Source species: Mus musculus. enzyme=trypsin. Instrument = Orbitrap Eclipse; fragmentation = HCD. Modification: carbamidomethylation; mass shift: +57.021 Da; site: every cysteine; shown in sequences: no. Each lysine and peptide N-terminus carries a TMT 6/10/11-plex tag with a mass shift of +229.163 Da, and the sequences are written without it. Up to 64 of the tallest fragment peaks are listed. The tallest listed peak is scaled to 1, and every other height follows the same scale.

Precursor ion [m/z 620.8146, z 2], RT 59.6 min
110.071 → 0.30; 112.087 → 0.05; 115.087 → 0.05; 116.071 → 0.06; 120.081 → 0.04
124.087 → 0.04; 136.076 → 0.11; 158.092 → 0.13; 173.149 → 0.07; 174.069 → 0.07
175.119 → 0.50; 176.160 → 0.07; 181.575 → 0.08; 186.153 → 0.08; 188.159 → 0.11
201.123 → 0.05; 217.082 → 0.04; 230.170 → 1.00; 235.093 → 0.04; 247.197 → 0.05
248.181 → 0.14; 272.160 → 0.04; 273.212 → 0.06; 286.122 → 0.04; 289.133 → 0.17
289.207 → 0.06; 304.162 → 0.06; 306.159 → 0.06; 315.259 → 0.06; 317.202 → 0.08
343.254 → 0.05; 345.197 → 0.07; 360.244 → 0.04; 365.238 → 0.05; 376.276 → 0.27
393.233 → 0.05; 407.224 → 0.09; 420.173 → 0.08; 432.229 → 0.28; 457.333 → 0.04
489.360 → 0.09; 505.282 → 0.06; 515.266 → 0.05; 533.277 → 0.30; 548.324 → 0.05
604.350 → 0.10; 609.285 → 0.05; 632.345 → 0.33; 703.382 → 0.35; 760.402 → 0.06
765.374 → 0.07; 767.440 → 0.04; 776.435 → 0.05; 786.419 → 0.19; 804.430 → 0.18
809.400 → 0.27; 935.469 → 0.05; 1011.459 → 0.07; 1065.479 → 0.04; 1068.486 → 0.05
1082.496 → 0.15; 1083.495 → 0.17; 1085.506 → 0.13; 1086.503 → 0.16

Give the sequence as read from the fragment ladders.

The neutral mass of the precursor (m/z 620.8146, 2+) is 1239.615 Da.

From a start of water plus a proton (19.018), the y ions read from the C-terminal end:
y1 175.119: +156.101 = R
y2 306.159: +131.040 = M
y? 609.285: +303.126 = a gap (could be M(+15.99) + R, in either order)
y? 809.400: +200.115 = a gap (could be L/I + S, or T + V, in either order)
Interval from the last y ion to the full peptide (MH+): 431.22 = a gap (could be A + M, or D + S, after taking off the terminal +229.16, in either order)

We read the b series from the N-terminus, starting from a proton (1.007):
b1 317.202: +316.195 = S with the terminal +229.16
b2 432.229: +115.027 = D
b3 533.277: +101.048 = T
b4 632.345: +99.068 = V
b5 703.382: +71.037 = A
b6 804.430: +101.048 = T
b7 935.469: +131.039 = M
Step from the last b ion to MH+ less water: 287.14 = a gap (could be M + R, or T + W, in either order)

The matching sequence is SDTVATMMR, which has a calculated mass of 1239.615 Da.

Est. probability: 0.99
Interpreted peaks: 230.170 cleaved tag, 175.119 y1, 703.382 b5, 632.345 b4, 533.277 b3, 432.229 b2, 809.400 y7, 786.419 b6-18, 804.430 b6, 289.133 y2-17, 158.092 y1-17, 604.350 a4, 317.202 b1, 420.173 y3-17, 289.207 a1, 505.282 a3, 306.159 y2, 112.087 immonium R-17, 609.285 y5, 515.266 b3-18, 776.435 a6, 201.123 internal-TV, 935.469 b7, 272.160 internal-TVA, 217.082 internal-DT